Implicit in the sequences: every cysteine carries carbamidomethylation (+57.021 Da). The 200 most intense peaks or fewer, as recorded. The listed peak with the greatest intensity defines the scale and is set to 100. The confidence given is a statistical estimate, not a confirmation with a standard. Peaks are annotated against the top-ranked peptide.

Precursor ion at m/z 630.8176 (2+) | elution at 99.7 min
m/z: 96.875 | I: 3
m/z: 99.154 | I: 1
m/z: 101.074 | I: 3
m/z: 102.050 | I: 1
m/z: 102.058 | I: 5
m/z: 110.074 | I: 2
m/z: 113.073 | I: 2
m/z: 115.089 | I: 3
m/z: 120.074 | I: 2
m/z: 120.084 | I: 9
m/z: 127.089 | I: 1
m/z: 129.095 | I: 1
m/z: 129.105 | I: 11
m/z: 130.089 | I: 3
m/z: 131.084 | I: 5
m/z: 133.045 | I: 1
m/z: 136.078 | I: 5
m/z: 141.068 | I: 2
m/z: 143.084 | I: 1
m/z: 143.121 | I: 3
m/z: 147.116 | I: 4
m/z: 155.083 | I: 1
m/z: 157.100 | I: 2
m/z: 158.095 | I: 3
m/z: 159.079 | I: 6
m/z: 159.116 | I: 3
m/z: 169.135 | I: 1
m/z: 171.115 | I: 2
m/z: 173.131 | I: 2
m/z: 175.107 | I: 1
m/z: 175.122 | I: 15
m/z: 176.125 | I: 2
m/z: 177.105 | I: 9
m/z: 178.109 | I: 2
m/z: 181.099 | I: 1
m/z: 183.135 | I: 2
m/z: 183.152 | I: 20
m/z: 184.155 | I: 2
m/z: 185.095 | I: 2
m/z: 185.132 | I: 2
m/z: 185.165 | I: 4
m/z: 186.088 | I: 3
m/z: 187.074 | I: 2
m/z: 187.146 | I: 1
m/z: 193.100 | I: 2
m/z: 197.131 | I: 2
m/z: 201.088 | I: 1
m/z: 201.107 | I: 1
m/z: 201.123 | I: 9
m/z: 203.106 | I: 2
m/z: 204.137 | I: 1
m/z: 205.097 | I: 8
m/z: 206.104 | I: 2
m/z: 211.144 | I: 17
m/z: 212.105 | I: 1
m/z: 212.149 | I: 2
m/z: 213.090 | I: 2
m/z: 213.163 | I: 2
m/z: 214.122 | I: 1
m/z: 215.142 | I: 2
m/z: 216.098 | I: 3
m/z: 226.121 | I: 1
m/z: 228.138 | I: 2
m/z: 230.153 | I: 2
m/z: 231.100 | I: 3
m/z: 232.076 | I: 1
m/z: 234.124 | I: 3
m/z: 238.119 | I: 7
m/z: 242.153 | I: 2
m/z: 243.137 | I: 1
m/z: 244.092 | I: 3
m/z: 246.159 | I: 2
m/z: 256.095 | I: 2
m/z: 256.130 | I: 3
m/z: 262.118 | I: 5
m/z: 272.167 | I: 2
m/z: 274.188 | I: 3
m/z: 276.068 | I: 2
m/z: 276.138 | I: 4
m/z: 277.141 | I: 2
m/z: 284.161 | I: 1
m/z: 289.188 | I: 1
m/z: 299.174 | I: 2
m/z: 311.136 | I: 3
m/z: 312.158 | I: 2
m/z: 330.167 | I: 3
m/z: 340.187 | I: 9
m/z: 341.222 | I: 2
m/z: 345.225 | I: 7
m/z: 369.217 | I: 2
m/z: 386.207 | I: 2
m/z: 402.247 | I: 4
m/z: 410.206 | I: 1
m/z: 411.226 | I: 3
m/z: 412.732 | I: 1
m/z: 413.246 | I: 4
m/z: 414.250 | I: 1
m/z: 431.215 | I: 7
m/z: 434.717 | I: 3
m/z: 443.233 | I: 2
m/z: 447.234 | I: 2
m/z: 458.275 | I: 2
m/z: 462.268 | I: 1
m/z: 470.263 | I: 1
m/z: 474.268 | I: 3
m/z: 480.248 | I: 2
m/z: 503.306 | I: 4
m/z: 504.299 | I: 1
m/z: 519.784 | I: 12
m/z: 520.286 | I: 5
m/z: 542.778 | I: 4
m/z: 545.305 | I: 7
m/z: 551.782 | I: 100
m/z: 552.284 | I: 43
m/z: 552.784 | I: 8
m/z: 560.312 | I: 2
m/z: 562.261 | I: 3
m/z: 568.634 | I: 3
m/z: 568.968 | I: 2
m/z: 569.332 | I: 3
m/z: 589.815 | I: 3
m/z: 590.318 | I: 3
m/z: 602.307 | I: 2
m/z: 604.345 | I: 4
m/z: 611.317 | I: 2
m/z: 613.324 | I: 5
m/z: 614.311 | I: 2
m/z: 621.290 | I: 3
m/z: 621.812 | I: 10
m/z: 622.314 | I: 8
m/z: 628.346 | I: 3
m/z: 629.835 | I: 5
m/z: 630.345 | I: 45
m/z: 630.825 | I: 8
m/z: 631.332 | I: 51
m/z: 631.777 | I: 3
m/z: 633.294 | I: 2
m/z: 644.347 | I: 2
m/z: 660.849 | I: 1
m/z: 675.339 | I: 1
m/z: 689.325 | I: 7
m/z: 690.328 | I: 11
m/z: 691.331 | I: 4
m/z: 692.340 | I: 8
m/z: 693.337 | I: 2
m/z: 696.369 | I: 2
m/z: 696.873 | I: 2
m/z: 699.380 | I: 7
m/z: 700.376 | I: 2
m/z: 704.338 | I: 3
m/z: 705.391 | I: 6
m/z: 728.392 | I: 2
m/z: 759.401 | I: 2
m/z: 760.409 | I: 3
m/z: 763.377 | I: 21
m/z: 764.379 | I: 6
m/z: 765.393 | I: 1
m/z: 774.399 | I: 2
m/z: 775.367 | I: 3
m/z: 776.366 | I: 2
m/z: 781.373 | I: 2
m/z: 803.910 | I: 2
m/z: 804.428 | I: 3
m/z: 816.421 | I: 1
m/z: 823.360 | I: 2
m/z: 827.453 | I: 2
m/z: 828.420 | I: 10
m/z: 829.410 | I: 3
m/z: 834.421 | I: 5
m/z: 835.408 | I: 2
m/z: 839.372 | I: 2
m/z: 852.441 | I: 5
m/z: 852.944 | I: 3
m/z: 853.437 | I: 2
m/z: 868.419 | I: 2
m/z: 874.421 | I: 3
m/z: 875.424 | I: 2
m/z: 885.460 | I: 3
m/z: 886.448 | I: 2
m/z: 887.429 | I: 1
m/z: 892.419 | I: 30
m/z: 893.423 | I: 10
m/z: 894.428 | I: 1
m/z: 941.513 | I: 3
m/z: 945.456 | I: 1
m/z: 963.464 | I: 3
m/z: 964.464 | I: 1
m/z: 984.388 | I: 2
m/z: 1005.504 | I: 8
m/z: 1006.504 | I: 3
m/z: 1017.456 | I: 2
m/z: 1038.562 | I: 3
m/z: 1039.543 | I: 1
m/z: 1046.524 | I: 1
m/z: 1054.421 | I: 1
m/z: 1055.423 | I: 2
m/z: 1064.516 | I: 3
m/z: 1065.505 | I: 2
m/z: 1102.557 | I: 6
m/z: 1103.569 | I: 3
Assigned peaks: 274.188 y2; 345.225 y3; 474.268 y4; 545.305 y5; 692.340 y6; 763.377 y7; 892.419 y8; 1005.504 y9; 1102.557 y10; 551.782 y10(2+); 602.307 y11(2+); 256.130 b3; 369.217 b4; 158.095 y1-17; 628.346 y6-64; 699.380 y7-64; 828.420 y8-64; 941.513 y9-64; 1038.562 y10-64; 519.784 y10-64(2+); 542.778 y10-18(2+); 141.068 b2-18; 238.119 b3-18; 480.248 b5-18; 341.222 a4; 621.812 p-18(2+); 201.088 int. EA; 211.144 int. PL; 243.137 int. LE; 340.187 int. PLE; 411.226 int. PLEA; 212.149 int. PL iso1; 520.286 y10-64(2+) iso1; 552.284 y10(2+) iso1; 552.784 y10(2+) iso2; 622.314 p-18(2+) iso1; 700.376 y7-64 iso1; 764.379 y7 iso1; 893.423 y8 iso1; 894.428 y8 iso2; 1006.504 y9 iso1; 1103.569 y10 iso1
Assignment: GTPLEAM(ox)AEAVR - 99%
Mods: oxidation on M7
Molecular formula: C52H89N15O19S
Error: +2.1 ppm
Explained intensity: 42%
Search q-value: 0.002
Peptide ends: one end was not made by the enzyme
Order not fixed by the main ion series: V11-R12

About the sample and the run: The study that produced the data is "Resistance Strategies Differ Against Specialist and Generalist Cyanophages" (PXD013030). Sample conditions: organism: Synechococcus; treatment: cyanophage infection. The digest was prepared with trypsin. The instrument was Q Exactive, and the fragmentation method was HCD.